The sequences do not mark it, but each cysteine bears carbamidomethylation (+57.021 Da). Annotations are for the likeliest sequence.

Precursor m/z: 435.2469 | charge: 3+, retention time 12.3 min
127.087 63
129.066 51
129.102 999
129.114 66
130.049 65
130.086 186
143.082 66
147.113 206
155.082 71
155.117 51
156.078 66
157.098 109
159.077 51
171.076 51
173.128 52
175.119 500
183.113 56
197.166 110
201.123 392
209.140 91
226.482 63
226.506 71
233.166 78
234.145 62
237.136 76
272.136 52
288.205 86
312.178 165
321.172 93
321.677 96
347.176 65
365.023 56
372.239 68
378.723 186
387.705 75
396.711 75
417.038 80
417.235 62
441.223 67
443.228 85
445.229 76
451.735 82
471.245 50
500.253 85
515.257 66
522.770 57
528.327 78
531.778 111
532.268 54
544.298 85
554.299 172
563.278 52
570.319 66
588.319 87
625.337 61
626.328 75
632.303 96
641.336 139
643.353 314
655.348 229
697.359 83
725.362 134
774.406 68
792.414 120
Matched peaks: 175.119 -> y1, 312.178 -> y2, 441.223 -> y3, 554.299 -> y4, 655.348 -> y5, 792.414 -> y6, 396.711 -> y6(2+), 531.778 -> y9(2+), 588.319 -> y10(2+), 774.406 -> y6-H2O, 387.705 -> y6-H2O(2+), 451.735 -> y7-H2O(2+), 522.770 -> y9-H2O(2+), 129.114 -> R immonium
Match: KIAAQHTLEHR
Confidence: 0.99
Could also be: none
PTMs: none | Elemental formula: C56H94N20O16 | Precursor error: +2.5 ppm | Explained intensity: 25% | Bonds covered: 8 of 10 | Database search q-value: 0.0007 | Order taken from the database: A3-Q5

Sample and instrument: Organism(s): Sporothrix sp. EVs lyophilized, bead-lysed in 8 M urea, reduced (DTT), alkylated (iodoacetamide), trypsin-digested, stage-tip desalted; nanoLC C18 90-min gradient on Orbitrap Exploris 480, DDA with HCD. Proteins were digested with trypsin. For these measurements the instrument was Orbitrap Exploris 480 and fragmentation was done by HCD.